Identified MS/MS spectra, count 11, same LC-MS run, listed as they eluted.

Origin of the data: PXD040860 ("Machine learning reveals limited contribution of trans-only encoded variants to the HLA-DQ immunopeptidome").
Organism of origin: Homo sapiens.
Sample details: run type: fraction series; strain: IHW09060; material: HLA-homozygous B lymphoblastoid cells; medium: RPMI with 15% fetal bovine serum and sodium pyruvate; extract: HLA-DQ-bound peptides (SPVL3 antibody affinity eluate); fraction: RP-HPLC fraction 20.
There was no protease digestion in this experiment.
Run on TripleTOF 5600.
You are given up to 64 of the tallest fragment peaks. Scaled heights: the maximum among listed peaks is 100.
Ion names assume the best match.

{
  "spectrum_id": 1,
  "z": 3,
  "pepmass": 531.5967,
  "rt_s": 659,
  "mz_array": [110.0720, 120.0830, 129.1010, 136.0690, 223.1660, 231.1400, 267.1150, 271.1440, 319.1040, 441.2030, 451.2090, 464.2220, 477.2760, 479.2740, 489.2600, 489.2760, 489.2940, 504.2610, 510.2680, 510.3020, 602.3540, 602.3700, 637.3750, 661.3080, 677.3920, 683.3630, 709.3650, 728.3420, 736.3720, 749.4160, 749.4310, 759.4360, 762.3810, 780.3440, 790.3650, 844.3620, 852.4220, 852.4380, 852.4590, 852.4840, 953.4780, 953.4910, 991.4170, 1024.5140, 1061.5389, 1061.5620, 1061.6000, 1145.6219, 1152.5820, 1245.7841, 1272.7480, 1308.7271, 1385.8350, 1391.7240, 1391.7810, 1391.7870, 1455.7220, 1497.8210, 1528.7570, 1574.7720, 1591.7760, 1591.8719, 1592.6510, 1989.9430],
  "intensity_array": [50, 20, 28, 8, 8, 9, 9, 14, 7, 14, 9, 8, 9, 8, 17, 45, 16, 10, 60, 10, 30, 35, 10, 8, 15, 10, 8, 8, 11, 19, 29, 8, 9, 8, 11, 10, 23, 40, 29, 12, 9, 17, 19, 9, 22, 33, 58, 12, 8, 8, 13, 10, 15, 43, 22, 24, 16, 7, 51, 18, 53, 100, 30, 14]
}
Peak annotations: 489.2760 [y5], 602.3700 [y6 +L], 749.4310 [y7 +F], 852.4380 [y8 +C], 953.4910 [y9 +T], 1024.5140 [y10 +A], 1152.5820 [y11 +Q], 1455.7220 [y13 +M[Oxidation]R], 728.3420 [y13^2+], 441.2030 [b3 +HM[Oxidation]R], 844.3620 [b7], 991.4170 [b8 +F], 504.2610 [y10-NH3^2+], 1391.7240 [y13-CH4SO], 510.2680 [p-CH4SO^3+], 110.0720 [imm. H], 120.0830 [imm. F]
Peptide call: HM[Oxidation]RQATCFLGRSIG
Assignment confidence: high, 99%
Alternatives: nothing close

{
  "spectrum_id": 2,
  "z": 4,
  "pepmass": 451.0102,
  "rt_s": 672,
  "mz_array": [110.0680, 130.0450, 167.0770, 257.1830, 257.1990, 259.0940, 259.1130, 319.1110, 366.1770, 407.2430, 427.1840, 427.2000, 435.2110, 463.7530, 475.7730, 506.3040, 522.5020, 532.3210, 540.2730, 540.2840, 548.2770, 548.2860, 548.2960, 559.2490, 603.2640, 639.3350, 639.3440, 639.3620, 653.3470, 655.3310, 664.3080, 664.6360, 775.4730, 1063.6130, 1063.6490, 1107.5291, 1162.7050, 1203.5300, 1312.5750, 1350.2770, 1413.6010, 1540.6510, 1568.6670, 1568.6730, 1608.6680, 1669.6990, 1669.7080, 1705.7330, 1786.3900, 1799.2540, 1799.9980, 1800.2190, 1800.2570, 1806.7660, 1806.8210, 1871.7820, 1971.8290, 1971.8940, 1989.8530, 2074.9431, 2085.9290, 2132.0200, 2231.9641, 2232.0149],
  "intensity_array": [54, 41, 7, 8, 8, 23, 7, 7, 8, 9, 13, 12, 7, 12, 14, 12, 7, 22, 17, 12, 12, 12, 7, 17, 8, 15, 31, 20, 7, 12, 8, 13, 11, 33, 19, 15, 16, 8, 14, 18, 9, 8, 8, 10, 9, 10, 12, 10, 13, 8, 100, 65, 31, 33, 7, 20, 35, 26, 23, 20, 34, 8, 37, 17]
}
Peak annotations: 540.2840 [y4], 639.3620 [y5 +V], 475.7730 [b8^2+], 1063.6130 [b9 +L], 532.3210 [b9^2+], 1162.7050 [b10 +V], 366.1770 [y3-H2O]
Peptide call: TIPQM[Oxidation]LIHLVVRDHI
Assignment confidence: fairly high, 90%
Alternatives: nothing close

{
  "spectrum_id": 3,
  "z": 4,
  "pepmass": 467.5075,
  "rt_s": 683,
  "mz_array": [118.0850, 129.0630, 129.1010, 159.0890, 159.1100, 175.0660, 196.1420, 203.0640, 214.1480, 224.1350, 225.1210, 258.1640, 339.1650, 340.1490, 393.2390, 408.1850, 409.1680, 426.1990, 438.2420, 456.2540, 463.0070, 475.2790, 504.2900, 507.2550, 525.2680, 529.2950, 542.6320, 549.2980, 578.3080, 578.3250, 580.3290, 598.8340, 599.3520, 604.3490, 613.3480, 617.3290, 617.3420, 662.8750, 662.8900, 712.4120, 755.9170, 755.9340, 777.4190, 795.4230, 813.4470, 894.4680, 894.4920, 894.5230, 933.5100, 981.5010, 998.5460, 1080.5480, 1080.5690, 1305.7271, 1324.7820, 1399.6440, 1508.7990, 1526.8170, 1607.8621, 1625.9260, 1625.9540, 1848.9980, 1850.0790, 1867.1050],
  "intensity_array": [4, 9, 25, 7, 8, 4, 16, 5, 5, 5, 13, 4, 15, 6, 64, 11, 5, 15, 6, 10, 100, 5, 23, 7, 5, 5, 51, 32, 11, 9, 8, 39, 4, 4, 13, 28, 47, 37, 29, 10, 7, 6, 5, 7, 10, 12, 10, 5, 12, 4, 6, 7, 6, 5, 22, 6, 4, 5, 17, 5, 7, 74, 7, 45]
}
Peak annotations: 118.0850 [y1 +V], 456.2540 [y8^2+], 549.2980 [y9^2+ +W], 598.8340 [y10^2+ +V], 1324.7820 [y11 +K], 662.8750 [y11^2+], 712.4120 [y12^2+ +V], 475.2790 [y12^3+], 755.9340 [y13^2+ +S], 504.2900 [y13^3+], 813.4470 [y14^2+ +D], 542.6320 [y14^3+], 580.3290 [y15^3+ +I], 894.4680 [y8-NH3], 1080.5690 [y9-NH3], 1607.8621 [y14-H2O], 224.1350 [b2-H2O], 225.1210 [b2-NH3], 339.1650 [b3-H2O], 340.1490 [b3-NH3], 426.1990 [b4-H2O], 525.2680 [b5-H2O], 463.0070 [p-H2O^4+], 203.0640 [int. DS], 159.0890 [imm. W]
Peptide call: QIDSVKVWPRRPTGEV
Assignment confidence: high, 99%
Alternatives: nothing close

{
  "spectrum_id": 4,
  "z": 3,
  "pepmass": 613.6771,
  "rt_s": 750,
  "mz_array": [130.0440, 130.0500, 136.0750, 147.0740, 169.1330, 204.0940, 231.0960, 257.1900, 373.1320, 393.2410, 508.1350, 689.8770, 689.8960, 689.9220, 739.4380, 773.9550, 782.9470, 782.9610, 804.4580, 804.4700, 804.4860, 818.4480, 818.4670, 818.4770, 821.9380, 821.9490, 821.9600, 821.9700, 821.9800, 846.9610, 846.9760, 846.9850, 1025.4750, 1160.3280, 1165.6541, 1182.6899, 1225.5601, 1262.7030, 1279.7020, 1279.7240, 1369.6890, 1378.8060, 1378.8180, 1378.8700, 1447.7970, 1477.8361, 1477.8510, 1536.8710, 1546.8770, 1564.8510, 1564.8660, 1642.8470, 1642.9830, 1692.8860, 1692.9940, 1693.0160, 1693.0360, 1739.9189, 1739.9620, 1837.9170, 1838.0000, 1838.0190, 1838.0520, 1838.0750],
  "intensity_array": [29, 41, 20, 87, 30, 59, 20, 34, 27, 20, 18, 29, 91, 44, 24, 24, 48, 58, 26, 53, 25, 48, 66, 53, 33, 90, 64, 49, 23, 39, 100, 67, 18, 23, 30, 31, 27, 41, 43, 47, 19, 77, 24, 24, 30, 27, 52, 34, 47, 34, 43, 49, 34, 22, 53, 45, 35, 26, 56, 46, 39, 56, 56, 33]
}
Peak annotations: 147.0740 [y1 +Q], 204.0940 [y2 +G], 1642.8470 [y16], 821.9490 [y16^2+], 1739.9189 [y17 +P], 1378.8060 [b13], 689.8960 [b13^2+], 1477.8510 [b14 +V], 739.4380 [b14^2+], 1564.8660 [b15 +S], 782.9470 [b15^2+], 818.4670 [b16^2+ +A], 1692.8860 [b17 +G], 846.9760 [b17^2+], 130.0500 [y1-NH3], 1546.8770 [b15-H2O], 773.9550 [b15-H2O^2+], 169.1330 [a2], 1536.8710 [a15]
Peptide call: VPPASRSRSVLLDVSAGQ
Assignment confidence: fairly high, 90%
Alternatives: nothing close

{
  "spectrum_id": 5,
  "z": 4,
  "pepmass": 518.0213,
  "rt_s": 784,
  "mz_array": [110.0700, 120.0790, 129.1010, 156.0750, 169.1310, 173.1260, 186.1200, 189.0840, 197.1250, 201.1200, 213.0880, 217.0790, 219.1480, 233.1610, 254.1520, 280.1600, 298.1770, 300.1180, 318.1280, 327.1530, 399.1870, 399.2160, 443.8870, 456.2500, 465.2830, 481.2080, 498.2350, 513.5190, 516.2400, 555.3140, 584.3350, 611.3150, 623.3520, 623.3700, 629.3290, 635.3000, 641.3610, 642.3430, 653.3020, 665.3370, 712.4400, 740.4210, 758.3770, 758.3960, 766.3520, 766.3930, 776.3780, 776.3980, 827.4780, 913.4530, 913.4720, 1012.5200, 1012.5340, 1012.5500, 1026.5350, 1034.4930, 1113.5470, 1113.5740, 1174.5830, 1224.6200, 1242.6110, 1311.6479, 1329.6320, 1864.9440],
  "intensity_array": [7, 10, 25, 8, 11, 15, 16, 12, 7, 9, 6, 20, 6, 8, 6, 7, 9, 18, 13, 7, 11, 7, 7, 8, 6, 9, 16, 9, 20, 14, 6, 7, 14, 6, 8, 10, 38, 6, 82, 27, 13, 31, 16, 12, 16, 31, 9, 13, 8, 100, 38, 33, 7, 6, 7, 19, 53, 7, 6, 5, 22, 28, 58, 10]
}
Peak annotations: 156.0750 [y1 +H], 653.3020 [y5], 327.1530 [y5^2+], 766.3930 [y6 +L], 913.4530 [y7 +F], 1012.5200 [y8 +V], 1113.5740 [y9 +T], 1242.6110 [y10 +E], 1329.6320 [y11 +S], 665.3370 [y11^2+], 443.8870 [y11^3+], 186.1200 [b2 +GK], 584.3350 [b6], 641.3610 [b7 +G], 740.4210 [b8 +V], 827.4780 [b9 +S], 635.3000 [y5-H2O], 498.2350 [y8-NH3^2+], 1224.6200 [y10-H2O], 1311.6479 [y11-H2O], 465.2830 [b5-H2O], 623.3520 [b7-H2O], 712.4400 [a8], 513.5190 [p-H2O^4+], 169.1310 [int. PV-CO], 173.1260 [int. VT-CO], 189.0840 [int. SE-CO], 197.1250 [int. PV], 201.1200 [int. VT], 217.0790 [int. SE], 298.1770 [int. PVT], 300.1180 [int. SET-H2O], 318.1280 [int. SET], 456.2500 [int. PVTTG], 555.3140 [int. PVTTGV], 110.0700 [imm. H], 120.0790 [imm. F]
Peptide call: GKPVTTGVSETVFLPREDH
Assignment confidence: high, 99%
Alternatives: nothing close

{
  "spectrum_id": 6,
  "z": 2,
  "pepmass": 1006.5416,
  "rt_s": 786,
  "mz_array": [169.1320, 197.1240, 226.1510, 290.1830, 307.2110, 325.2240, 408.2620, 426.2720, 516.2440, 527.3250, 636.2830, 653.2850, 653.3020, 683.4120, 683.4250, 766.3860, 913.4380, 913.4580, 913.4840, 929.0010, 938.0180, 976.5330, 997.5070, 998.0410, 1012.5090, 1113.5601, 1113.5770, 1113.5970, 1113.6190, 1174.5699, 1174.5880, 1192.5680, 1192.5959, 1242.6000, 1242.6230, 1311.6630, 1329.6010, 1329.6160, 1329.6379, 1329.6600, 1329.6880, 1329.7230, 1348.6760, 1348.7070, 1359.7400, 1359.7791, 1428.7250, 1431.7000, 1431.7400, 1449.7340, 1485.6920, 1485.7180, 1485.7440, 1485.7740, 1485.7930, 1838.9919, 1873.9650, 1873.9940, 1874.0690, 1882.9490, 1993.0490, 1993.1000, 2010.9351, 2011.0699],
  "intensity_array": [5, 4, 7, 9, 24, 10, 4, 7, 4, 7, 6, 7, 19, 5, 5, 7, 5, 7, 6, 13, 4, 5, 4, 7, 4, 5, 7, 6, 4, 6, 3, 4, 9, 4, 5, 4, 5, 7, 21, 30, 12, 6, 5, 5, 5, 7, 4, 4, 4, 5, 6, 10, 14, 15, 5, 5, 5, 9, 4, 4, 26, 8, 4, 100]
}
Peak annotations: 653.3020 [y5], 766.3860 [y6 +L], 913.4580 [y7 +F], 1012.5090 [y8 +V], 1113.5770 [y9 +T], 1242.6000 [y10 +E], 1329.6379 [y11 +S], 1428.7250 [y12 +V], 1485.7440 [y13 +G], 226.1510 [b2 +KP], 325.2240 [b3 +V], 426.2720 [b4 +T], 527.3250 [b5 +T], 683.4120 [b7 +GV], 1359.7400 [b13], 929.0010 [b17^2+], 636.2830 [y5-NH3], 1311.6630 [y11-H2O], 307.2110 [b3-H2O], 408.2620 [b4-H2O], 1838.9919 [b17-H2O], 997.5070 [p-H2O^2+], 998.0410 [p-NH3^2+]
Peptide call: KPVTTGVSETVFLPREDH
Assignment confidence: high, 99%
Alternatives: nothing close

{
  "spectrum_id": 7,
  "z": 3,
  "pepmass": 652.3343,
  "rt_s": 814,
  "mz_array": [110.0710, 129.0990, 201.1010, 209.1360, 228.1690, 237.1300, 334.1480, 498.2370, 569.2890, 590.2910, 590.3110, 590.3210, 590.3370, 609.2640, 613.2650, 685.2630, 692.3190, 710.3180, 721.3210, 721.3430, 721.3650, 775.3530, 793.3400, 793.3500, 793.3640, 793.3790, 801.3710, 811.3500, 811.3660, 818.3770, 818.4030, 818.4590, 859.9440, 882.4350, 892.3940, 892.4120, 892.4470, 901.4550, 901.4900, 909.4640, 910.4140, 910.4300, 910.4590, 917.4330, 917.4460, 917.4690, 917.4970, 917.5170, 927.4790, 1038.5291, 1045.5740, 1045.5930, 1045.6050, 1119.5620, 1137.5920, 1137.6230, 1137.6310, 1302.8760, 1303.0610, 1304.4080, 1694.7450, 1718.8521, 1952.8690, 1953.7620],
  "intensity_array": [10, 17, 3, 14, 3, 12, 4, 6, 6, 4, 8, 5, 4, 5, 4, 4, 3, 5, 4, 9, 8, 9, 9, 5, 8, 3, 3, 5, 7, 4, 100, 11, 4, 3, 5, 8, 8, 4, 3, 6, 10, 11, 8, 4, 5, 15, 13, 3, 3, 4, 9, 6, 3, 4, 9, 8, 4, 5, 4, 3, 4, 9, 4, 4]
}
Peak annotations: 590.3110 [y5], 721.3430 [y6 +M], 818.4030 [y7 +P], 917.4690 [y8 +V], 1045.5740 [y9 +K], 1718.8521 [y15], 859.9440 [y15^2+], 909.4640 [y16^2+ +V], 237.1300 [b2 +HV], 609.2640 [b5 +DEQ], 710.3180 [b6 +T], 811.3660 [b7 +T], 910.4300 [b8 +V], 1038.5291 [b9 +K], 1137.5920 [b10 +V], 569.2890 [b10^2+], 801.3710 [y7-NH3], 334.1480 [b3-H2O], 692.3190 [b6-H2O], 793.3500 [b7-H2O], 892.4120 [b8-H2O], 1119.5620 [b10-H2O], 209.1360 [a2], 882.4350 [a8], 228.1690 [int. VK], 110.0710 [imm. H]
Peptide call: HVDEQTTVKVPMMNRLG
Assignment confidence: high, 99%
Alternatives: nothing close

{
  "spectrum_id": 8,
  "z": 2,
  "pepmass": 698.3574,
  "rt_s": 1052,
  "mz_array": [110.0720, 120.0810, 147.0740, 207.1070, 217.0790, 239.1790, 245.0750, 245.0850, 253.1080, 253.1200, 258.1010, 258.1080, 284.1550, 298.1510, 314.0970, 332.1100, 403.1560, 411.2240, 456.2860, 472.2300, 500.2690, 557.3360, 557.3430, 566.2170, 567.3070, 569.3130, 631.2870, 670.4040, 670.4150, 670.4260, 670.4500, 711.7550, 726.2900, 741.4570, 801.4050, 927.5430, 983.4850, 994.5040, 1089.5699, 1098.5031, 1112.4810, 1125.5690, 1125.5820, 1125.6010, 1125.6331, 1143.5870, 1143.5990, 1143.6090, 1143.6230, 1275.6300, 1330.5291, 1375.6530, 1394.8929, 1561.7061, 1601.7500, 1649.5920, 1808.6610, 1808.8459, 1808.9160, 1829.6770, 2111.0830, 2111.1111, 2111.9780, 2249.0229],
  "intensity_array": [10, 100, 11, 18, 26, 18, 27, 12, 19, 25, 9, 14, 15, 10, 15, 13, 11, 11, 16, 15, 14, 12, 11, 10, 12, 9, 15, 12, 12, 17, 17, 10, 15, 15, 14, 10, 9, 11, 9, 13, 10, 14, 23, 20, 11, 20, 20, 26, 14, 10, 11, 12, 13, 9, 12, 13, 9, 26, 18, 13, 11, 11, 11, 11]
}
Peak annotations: 253.1200 [y2 +FS], 726.2900 [y7], 456.2860 [b4], 557.3360 [b5 +T], 670.4150 [b6 +I], 741.4570 [b7 +A], 927.5430 [b9 +AD], 1143.5870 [b11 +ES], 566.2170 [y5-H2O], 1125.5820 [b11-H2O], 258.1080 [int. AAD], 314.0970 [int. DES-H2O], 332.1100 [int. DES], 120.0810 [imm. F]
Peptide call: LKVDTIAADESFS
Assignment confidence: high, 99%
Alternatives: nothing close

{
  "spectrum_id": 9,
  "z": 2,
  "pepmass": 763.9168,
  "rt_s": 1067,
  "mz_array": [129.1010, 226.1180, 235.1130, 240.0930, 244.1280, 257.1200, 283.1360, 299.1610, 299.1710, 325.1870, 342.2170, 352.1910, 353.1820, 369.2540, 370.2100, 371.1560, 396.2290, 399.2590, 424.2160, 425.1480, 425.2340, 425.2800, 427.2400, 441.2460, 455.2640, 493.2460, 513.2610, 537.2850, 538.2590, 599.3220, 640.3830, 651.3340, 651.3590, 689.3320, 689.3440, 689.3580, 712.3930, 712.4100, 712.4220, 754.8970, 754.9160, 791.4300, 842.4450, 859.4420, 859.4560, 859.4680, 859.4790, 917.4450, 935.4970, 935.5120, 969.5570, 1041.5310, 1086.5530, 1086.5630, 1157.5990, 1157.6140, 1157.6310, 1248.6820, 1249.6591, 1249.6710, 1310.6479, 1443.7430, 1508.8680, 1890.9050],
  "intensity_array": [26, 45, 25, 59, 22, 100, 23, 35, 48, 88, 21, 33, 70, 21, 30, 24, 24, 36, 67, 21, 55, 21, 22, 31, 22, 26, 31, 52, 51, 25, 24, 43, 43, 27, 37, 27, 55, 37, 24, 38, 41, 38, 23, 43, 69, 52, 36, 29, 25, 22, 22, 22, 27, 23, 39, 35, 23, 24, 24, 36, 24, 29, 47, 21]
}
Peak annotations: 689.3440 [y6], 859.4560 [y8 +AV], 1086.5630 [y10 +NI], 1157.6140 [y11 +A], 257.1200 [b3 +QGA], 370.2100 [b4 +L], 441.2460 [b5 +A], 842.4450 [y8-NH3], 240.0930 [b3-NH3], 352.1910 [b4-H2O], 353.1820 [b4-NH3], 424.2160 [b5-NH3], 537.2850 [b6-H2O], 538.2590 [b6-NH3], 651.3340 [b7-NH3], 935.4970 [b10-H2O], 1248.6820 [b13-H2O], 1249.6591 [b13-NH3], 342.2170 [a4], 754.9160 [p-H2O^2+], 299.1710 [int. LAN], 1249.6710 [b13-H2O isotope]
Peptide call: QGALANIAVDKANLE
Assignment confidence: fairly high, 90%
Alternatives: nothing close

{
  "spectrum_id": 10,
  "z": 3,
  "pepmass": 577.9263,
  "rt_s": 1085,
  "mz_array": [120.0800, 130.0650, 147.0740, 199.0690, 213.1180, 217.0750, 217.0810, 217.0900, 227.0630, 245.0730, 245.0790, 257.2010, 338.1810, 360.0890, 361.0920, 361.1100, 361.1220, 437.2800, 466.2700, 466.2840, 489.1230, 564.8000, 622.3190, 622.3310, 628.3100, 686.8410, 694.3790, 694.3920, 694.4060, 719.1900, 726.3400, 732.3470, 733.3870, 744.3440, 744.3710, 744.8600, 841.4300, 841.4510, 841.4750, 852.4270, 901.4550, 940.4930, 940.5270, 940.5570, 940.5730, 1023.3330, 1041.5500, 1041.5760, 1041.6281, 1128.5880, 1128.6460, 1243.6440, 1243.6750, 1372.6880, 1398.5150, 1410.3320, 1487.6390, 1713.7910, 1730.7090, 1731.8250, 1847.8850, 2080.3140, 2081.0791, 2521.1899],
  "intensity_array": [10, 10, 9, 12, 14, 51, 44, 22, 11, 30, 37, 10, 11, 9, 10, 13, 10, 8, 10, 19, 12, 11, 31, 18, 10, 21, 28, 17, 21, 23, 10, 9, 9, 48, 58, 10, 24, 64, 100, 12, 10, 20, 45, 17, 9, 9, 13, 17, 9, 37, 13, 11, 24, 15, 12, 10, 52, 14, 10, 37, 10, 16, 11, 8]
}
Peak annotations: 338.1810 [y2 +YR], 466.2840 [y3 +K], 694.3920 [y5 +DI], 841.4510 [y6 +F], 940.5270 [y7 +V], 1041.5760 [y8 +T], 1128.5880 [y9 +S], 564.8000 [y9^2+], 1243.6440 [y10 +D], 622.3190 [y10^2+], 1372.6880 [y11 +E], 686.8410 [y11^2+], 744.3440 [y12^2+ +D], 245.0790 [b2 +DE], 227.0630 [b2-H2O], 217.0810 [a2], 120.0800 [imm. F]
Peptide call: DEDEDSTVFDIKYR
Assignment confidence: high, 99%
Alternatives: nothing close

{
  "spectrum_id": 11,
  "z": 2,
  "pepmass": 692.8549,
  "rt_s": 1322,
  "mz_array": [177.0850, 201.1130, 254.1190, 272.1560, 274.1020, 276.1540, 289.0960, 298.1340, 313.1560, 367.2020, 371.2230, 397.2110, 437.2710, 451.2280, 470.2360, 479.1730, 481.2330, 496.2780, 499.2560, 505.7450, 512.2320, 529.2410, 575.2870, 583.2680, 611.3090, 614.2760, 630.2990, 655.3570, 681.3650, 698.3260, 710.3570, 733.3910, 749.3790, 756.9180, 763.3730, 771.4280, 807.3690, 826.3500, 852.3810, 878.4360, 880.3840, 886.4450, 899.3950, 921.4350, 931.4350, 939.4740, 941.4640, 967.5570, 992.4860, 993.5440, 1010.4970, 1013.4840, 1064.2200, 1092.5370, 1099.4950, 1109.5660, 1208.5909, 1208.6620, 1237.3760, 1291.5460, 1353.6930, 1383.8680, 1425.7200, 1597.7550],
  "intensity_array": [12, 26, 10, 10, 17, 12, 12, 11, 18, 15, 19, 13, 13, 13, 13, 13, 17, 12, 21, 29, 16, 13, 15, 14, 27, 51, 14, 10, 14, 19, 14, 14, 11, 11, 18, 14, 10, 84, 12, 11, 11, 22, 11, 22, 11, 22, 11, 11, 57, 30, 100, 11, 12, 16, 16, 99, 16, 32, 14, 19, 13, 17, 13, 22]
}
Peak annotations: 177.0850 [y2 +TG], 276.1540 [y3 +V], 771.4280 [y8], 886.4450 [y9 +D], 313.1560 [b3 +PNT], 499.2560 [b5 +SV], 614.2760 [b6 +D], 826.3500 [b8 +PD], 939.4740 [b9 +L], 1010.4970 [b10 +A], 1109.5660 [b11 +V], 1208.5909 [b12 +V], 481.2330 [b5-H2O], 921.4350 [b9-H2O], 992.4860 [b10-H2O], 1092.5370 [b11-NH3], 371.2230 [int. AVVT], 397.2110 [int. PDLA], 496.2780 [int. PDLAV]
Peptide call: PNTSVDPDLAVVTG
Assignment confidence: high, 99%
Alternatives: nothing close